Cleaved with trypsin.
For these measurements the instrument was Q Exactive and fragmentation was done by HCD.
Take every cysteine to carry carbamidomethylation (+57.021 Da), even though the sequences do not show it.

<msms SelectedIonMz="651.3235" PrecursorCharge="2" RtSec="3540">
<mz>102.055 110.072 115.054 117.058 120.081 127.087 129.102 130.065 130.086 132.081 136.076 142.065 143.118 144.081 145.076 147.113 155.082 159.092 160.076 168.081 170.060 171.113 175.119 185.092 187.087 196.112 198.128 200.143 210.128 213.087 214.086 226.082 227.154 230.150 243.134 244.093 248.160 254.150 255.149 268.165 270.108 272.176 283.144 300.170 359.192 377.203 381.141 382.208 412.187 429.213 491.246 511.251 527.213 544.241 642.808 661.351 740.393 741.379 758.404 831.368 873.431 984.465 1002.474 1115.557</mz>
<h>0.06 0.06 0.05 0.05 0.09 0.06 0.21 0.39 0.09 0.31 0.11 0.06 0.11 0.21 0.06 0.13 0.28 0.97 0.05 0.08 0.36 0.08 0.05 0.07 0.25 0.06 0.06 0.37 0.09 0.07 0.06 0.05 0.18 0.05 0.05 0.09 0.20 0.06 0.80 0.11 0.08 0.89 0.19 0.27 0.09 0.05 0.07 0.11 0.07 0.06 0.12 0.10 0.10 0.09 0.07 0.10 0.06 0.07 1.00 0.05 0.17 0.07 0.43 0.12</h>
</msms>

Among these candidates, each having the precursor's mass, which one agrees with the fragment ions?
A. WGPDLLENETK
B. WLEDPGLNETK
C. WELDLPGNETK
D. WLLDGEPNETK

Choice B (WLEDPGLNETK). In terms of matched b and y ions, the counts are 5 for A, 12 for B, 9 for C and 7 for D.

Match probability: 99%
Fragment assignments: 102.055 -> imm(E), 127.087 -> internal PG-CO, 129.102 -> y1-H2O, 130.086 -> y1-NH3, 143.118 -> internal GL-CO, 147.113 -> y1, 155.082 -> internal PG, 159.092 -> imm(W), 171.113 -> internal GL, 185.092 -> internal DP-CO, 213.087 -> internal DP, 226.082 -> internal NE-H2O, 230.150 -> y2-H2O, 243.134 -> internal LE, 244.093 -> internal NE, 248.160 -> y2, 268.165 -> internal PGL, 270.108 -> internal DPG, 272.176 -> a2, 300.170 -> b2, 359.192 -> y3-H2O, 377.203 -> y3, 382.208 -> internal PGLN, 429.213 -> b3, 491.246 -> y4, 511.251 -> internal PGLNE, 544.241 -> b4, 642.808 -> parent-NH3 2+, 661.351 -> y6, 740.393 -> y7-H2O, 741.379 -> y7-NH3, 758.404 -> y7, 873.431 -> y8, 984.465 -> y9-H2O, 1002.474 -> y9, 1115.557 -> y10